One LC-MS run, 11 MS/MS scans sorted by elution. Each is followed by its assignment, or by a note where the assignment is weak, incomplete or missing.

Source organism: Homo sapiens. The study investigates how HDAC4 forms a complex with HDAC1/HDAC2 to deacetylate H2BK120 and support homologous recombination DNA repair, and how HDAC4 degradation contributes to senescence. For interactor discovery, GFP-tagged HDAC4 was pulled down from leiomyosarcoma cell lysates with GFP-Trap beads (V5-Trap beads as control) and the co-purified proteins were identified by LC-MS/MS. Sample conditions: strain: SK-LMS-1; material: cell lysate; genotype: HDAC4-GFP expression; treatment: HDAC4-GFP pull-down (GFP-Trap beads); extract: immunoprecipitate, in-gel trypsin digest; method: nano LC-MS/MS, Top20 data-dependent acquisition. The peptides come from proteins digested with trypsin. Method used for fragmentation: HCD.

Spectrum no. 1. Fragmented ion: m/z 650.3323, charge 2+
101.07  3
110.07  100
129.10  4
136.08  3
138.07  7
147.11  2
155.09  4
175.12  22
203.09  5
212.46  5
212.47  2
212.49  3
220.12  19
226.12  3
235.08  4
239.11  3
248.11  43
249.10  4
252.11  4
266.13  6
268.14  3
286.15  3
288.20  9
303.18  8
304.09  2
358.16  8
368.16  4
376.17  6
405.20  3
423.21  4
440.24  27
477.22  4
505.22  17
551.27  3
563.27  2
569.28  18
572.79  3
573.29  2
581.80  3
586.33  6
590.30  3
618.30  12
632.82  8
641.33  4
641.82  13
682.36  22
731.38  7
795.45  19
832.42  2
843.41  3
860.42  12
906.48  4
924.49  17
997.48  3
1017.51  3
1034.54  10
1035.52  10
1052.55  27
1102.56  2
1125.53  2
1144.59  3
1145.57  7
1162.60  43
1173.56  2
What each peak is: no assignments
Assignment: unassigned

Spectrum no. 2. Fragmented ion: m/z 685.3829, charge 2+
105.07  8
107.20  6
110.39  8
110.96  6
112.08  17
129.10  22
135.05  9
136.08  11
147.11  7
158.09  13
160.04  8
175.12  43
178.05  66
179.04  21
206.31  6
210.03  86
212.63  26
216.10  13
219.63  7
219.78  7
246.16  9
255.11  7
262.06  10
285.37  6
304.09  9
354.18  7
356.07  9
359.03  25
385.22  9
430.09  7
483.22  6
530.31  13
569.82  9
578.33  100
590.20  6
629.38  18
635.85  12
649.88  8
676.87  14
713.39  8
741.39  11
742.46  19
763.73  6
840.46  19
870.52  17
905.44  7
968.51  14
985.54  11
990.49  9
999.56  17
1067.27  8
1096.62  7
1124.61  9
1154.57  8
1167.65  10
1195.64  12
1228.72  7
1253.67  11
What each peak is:
175.12  y1+ +R
246.16  y2+ +A
530.31  y4+ +QK(fo)
629.38  y5+ +V
742.46  y6+ +L
870.52  y7+ +Q
999.56  y8+ +E
578.33  y9++ +R
635.85  y10++ +D
741.39  b6+
840.46  b7+ +V
968.51  b8+ +Q
1124.61  b9+ +K(fo)
1195.64  b10+ +A
158.09  y1-NH3+
385.22  y3-NH3+
569.82  y9-NH3++
1253.67  y10-NH3+
354.18  b3-NH3+
483.22  b4-NH3+
1096.62  a9+
1167.65  a10+
676.87  prec-NH3++
Assignment: VDREQLVQK(fo)AR
Confidence: 0.90
Lower-ranked matches: none close

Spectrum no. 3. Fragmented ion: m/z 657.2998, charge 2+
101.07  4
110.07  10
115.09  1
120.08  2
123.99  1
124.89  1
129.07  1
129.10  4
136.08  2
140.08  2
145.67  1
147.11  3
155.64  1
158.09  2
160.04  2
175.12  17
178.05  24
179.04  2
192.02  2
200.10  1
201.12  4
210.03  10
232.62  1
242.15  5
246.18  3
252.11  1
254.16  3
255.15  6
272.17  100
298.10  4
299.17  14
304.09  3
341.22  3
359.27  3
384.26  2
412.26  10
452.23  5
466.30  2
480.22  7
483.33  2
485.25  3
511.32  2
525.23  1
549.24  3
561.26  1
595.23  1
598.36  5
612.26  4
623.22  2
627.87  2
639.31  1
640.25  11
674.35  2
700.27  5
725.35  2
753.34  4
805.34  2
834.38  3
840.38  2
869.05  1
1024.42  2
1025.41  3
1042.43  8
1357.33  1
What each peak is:
175.12  y1+ +R
272.17  y2+ +P
561.26  y5+ +SSD
674.35  y6+ +I
834.38  y7+ +C(cam)
480.22  b4+
640.25  b5+ +C(cam)
753.34  b6+ +I
840.38  b7+ +S
1042.43  b9+ +SD
158.09  y1-NH3+
254.16  y2-H2O+
255.15  y2-NH3+
623.22  b5-NH3+
1024.42  b9-H2O+
1025.41  b9-NH3+
452.23  a4+
612.26  a5+
725.35  a6+
201.12  IS internal
298.10  HC(cam) internal
110.07  Imm-H
Assignment: NLN(deam)HC(cam)ISSDPR
Confidence: 0.65
Lower-ranked matches: N(deam)LNHC(cam)ISSDPR (prob. 0.30)
Localization is not certain.

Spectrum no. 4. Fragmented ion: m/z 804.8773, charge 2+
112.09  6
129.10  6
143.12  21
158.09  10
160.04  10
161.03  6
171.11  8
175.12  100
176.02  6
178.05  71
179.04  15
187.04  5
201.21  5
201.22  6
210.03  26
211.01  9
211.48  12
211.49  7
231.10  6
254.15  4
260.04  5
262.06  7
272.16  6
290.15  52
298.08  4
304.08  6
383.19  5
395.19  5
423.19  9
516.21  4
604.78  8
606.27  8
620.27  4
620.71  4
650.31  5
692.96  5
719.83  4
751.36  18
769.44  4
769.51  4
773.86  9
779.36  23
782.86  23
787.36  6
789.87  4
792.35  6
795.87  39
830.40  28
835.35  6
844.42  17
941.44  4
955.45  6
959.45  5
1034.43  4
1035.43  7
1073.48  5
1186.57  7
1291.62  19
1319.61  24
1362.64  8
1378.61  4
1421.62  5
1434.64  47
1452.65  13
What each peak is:
175.12  y1+ +R
290.15  y2+ +D
620.27  y5+ +SNE
830.40  y7+ +PL
959.45  y8+ +E
1073.48  y9+ +N
1186.57  y10+ +L
719.83  y12++ +TE(na)
171.11  b2+ +AV
272.16  b3+ +T
423.19  b4+ +E(na)
650.31  b6+ +LN
779.36  b7+ +E
1319.61  b12+
1434.64  b13+ +D
158.09  y1-NH3+
516.21  y4-NH3+
941.44  y8-H2O+
1421.62  y12-NH3+
254.15  b3-H2O+
143.12  a2+
395.19  a4+
751.36  a7+
1291.62  a12+
795.87  prec-H2O++
112.09  Imm-R-NH3
Assignment: AVTELNEPLSNEDR with a sodium ion in place of a proton (+21.982 Da) (unlocalised)
Confidence: 0.90
Lower-ranked matches: none close

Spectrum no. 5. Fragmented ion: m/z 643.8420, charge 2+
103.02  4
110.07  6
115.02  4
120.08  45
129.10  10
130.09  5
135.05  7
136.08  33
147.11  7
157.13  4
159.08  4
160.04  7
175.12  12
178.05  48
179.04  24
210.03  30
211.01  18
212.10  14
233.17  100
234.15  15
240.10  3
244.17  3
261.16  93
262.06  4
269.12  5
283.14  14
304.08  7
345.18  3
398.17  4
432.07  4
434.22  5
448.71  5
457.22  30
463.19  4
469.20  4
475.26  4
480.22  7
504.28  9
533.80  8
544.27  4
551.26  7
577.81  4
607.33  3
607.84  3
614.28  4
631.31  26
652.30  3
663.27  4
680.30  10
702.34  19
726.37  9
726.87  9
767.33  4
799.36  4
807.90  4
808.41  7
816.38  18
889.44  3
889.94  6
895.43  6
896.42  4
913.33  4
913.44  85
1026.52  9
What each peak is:
147.11  y1+ +K
234.15  y2+ +S
434.22  y4+ +AE
631.31  y6+ +S(-h2o)Q
702.34  y7+ +A
816.38  y8+ +N
913.44  y9+ +P
457.22  y9++
1026.52  y10+ +I
261.16  b2+ +FL
129.10  y1-H2O+
130.09  y1-NH3+
345.18  y3-H2O+
544.27  y5-H2O+
614.28  y6-NH3+
799.36  y8-NH3+
895.43  y9-H2O+
896.42  y9-NH3+
448.71  y9-NH3++
233.17  a2+
212.10  PN internal
269.12  AS(-h2o)Q internal
283.14  PNA internal
398.17  S(-h2o)QAE internal
480.22  PNAS(-h2o)Q internal
551.26  PNAS(-h2o)QA internal
120.08  Imm-F
Assignment: FLIPNAS(-h2o)QAESK
Confidence: 0.65
Lower-ranked matches: FLIPNASQAE(-h2o)SK (prob. 0.15)
Localization is not certain.

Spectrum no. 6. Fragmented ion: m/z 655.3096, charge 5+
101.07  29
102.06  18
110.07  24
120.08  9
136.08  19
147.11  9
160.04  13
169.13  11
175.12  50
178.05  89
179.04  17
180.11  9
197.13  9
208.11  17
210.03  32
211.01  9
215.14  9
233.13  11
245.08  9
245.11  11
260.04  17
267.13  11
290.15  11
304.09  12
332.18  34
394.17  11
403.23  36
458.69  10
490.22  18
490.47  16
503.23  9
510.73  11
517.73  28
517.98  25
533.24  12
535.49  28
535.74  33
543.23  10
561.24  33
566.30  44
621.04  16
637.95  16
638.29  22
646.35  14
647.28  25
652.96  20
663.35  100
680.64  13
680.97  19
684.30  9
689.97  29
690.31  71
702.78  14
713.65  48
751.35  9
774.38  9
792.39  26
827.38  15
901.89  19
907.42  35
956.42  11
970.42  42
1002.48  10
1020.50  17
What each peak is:
175.12  y1+ +R
290.15  y2+ +D
403.23  y3+ +L
566.30  y4+ +Y
663.35  y5+ +P
332.18  y5++
792.39  y6+ +E
907.42  y7+ +D
1020.50  y8+ +L
690.31  b17+++
774.38  y6-H2O+
1002.48  y8-H2O+
208.11  b2-H2O+
561.24  b5-H2O+
394.17  b7-H2O++
458.69  b8-H2O++
702.78  b12-H2O++
901.89  b15-H2O++
970.42  b16-H2O++
101.07  a1+
245.08  DE internal
102.06  Imm-E
110.07  Imm-H
136.08  Imm-Y
Assignment: QPESHPEETEEELREHQ(-nh3)ALLDEPYLDR
Confidence: 0.30
Lower-ranked matches: none close

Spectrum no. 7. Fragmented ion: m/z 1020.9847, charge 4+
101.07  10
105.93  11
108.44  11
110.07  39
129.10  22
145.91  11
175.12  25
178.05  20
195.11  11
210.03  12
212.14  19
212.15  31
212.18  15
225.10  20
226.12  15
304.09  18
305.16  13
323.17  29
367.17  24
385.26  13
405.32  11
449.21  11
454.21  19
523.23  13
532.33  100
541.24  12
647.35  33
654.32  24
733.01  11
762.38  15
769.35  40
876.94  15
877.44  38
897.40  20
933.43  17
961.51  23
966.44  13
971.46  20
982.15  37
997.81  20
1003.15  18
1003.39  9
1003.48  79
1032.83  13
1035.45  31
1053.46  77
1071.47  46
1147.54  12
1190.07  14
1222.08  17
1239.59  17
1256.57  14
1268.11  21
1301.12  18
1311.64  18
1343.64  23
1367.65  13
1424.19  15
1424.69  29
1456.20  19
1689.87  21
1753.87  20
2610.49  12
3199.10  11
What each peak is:
175.12  y1+ +R
385.26  y3+ +PL
532.33  y4+ +F
647.35  y5+ +D
762.38  y6+ +D
961.51  y8+ +AK
876.94  y15++
1003.15  y27+++
367.17  b3+ +TQH
454.21  b4+ +S
541.24  b5+ +S
654.32  b6+ +L
769.35  b7+ +D
897.40  b8+ +Q
449.21  b8++
1071.47  b10+ +SS
523.23  b5-H2O+
966.44  b9-H2O+
1053.46  b10-H2O+
195.11  PP internal
225.10  HS internal
226.12  PQ internal
323.17  PPQ internal
101.07  Imm-Q
110.07  Imm-H
877.44  y15++ iso1
1003.48  y27+++ iso1
Assignment: TQHSSLDQSSPPQSGVSTSYNHPVLGM(ox)YDAKDDFPLR via the M+3 peak
Confidence: 0.50
Lower-ranked matches: TQHSSLDQSSPPQSGVSTSYN(deam)HPVLGM(ox)YDAKDDFPLR via the M+2 peak (prob. 0.35)
The 1 Da shift has two readings: isotope or deamidation.

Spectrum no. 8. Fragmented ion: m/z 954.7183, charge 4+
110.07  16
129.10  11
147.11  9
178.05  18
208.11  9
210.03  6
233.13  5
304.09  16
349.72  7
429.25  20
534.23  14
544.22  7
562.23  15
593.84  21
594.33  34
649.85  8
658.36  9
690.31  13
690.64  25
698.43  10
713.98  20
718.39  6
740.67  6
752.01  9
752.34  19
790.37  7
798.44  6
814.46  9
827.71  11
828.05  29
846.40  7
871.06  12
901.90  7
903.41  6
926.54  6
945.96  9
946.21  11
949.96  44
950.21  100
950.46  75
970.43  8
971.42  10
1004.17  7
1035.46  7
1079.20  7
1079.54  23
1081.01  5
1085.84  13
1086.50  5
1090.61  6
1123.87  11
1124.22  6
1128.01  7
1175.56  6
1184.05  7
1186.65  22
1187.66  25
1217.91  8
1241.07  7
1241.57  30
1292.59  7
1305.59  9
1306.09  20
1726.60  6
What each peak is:
147.11  y1+ +K
429.25  y4+ +PGQ
698.43  y6+ +RL
349.72  y6++
926.54  y8+ +LD
1186.65  y10+ +PY
593.84  y10++
658.36  y11++ +E
129.10  y1-H2O+
649.85  y11-NH3++
208.11  b2-H2O+
562.23  b5-NH3+
901.90  b15-H2O++
970.43  b16-H2O++
1241.07  b21-NH3++
1305.59  b22-NH3++
110.07  Imm-H
594.33  y10++ iso1
1187.66  y10+ iso1
1241.57  b21-NH3++ iso1
1306.09  b22-NH3++ iso1
Assignment: QPESHPEETEEELREHQALLDEPYLDRLPGQK via the M+3 peak
Confidence: 0.60
Lower-ranked matches: none close

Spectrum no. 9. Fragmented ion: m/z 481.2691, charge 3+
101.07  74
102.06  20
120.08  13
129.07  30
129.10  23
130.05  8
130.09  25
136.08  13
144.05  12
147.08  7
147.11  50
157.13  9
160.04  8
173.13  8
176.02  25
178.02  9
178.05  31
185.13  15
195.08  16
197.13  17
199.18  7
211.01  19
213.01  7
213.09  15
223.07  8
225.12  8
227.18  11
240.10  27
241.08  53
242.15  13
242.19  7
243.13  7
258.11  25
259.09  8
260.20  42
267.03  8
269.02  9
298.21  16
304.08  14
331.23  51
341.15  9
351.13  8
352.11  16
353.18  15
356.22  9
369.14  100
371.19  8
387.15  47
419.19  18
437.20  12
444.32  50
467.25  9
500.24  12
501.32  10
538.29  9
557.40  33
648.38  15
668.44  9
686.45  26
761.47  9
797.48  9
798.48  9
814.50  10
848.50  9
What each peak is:
147.11  y1+ +K
260.20  y2+ +L
331.23  y3+ +A
444.32  y4+ +L
557.40  y5+ +L
686.45  y6+ +E
814.50  y7+ +Q
258.11  b2+ +EQ
387.15  b3+ +Q(deam)
500.24  b4+ +L
129.10  y1-H2O+
130.09  y1-NH3+
242.19  y2-H2O+
668.44  y6-H2O+
797.48  y7-NH3+
240.10  b2-H2O+
241.08  b2-NH3+
369.14  b3-H2O+
102.06  a1+
157.13  LA-CO internal
185.13  LA internal
199.18  LL-CO internal
227.18  LL internal
242.15  LQ internal
243.13  Q(deam)L internal
298.21  LLA internal
356.22  ELL internal
371.19  QQ(deam)L internal
101.07  Imm-Q
798.48  y7-NH3+ iso1
Assignment: EQQ(deam)LQQELLALK
Confidence: 0.85
Lower-ranked matches: EQ(deam)QLQQELLALK (prob. 0.10)
Localization is not certain.

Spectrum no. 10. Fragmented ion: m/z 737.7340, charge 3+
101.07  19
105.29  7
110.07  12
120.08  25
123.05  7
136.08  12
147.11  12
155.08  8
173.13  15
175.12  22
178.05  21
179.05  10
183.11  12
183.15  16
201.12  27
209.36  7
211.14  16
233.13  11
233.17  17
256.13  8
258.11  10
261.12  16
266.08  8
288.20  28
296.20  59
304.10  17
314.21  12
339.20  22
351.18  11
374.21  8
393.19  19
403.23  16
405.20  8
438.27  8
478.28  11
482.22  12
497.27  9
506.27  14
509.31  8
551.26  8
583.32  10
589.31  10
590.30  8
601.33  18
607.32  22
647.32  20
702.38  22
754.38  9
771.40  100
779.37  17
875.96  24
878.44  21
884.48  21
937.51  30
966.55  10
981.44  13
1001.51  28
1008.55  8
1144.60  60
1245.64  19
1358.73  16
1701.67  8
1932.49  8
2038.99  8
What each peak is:
175.12  y1+ +R
601.33  y5+
702.38  y6+ +T
771.40  y7+ +S(-h2o)
884.48  y8+ +L
1144.60  y10+ +PY
1245.64  y11+ +T
1358.73  y12+ +L
875.96  y16++
201.12  b2+ +LS
314.21  b3+ +L
497.27  y4-NH3+
583.32  y5-H2O+
754.38  y7-NH3+
183.11  b2-H2O+
296.20  b3-H2O+
173.13  a2+
155.08  PG internal
183.15  PL-CO internal
211.14  PL internal
233.13  PY-CO internal
256.13  PGT internal
258.11  S(-h2o)TS internal
261.12  PY internal
374.21  PYL internal
393.19  PGTH internal
506.27  PGTHL internal
607.32  PGTHLT internal
110.07  Imm-H
120.08  Imm-F
136.08  Imm-Y
Assignment: LSLFPGTHLTPYLS(-h2o)TSPLER
Confidence: 0.85
Lower-ranked matches: none close

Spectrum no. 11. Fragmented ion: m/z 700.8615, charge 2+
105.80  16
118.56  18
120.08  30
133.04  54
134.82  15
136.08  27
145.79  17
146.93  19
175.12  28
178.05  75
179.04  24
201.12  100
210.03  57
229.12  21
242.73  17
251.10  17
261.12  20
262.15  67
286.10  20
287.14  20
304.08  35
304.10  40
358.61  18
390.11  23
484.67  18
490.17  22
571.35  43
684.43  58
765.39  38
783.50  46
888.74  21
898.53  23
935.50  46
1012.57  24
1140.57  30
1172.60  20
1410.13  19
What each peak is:
571.35  y5+
684.43  y6+ +L
783.50  y7+ +V
898.53  y8+ +D
1012.57  y9+ +N
1172.60  y10+ +C(cam)
229.12  b2+ +DI
201.12  a2+
390.11  C(cam)ND internal
133.04  Imm-C(cam)
Assignment: DIC(cam)NDVLS(-h2o)LLEK
Confidence: 0.45
Lower-ranked matches: DIC(cam)NDVLSLLE(-h2o)K (prob. 0.45)
Localization is not certain.